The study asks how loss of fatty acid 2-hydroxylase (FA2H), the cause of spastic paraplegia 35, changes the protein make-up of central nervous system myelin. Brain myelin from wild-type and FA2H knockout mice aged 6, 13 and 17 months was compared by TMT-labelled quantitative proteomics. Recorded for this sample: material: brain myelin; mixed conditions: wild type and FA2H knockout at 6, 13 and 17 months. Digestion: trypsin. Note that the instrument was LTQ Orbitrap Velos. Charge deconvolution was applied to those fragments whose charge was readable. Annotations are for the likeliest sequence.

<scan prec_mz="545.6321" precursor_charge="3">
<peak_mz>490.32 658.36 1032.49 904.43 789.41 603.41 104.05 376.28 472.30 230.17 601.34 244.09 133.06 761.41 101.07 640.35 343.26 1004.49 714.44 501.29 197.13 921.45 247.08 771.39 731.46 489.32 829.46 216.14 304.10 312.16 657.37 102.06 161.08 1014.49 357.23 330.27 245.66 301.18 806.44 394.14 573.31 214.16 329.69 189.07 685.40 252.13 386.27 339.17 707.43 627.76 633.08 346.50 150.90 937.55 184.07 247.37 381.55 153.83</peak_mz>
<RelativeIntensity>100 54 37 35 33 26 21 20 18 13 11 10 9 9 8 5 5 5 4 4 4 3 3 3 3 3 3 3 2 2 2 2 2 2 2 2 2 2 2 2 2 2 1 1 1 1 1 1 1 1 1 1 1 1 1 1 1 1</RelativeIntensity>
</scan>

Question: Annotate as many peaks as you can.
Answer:
101.07,Imm-Q
102.06,Imm-E
104.05,Imm-M
161.08,internal GM-28
189.07,internal GM
230.17,whole tag
244.09,internal DQ
245.66,y2^2
247.08,internal MD
304.10,internal GMD
343.26,b1
376.28,y1
472.30,b2
490.32,y2
601.34,b3
603.41,y3
640.35,b4-18
658.36,b4
714.44,y4-17
731.46,y4
761.41,a5
771.39,b5-18
789.41,b5
829.46,y5-17
904.43,b6
1004.49,a7
1032.49,b7

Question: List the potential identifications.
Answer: [TMT6plex]-IEEGMDQINK[TMT6plex]
Confidence: 0.99

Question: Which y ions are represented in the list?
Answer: y1, y2, y3 and y4.

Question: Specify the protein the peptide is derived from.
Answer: Synaptosomal-associated protein 25 (Snap25, P60879), residues 60 to 69; the same sequence is also encoded elsewhere (other genes: 1).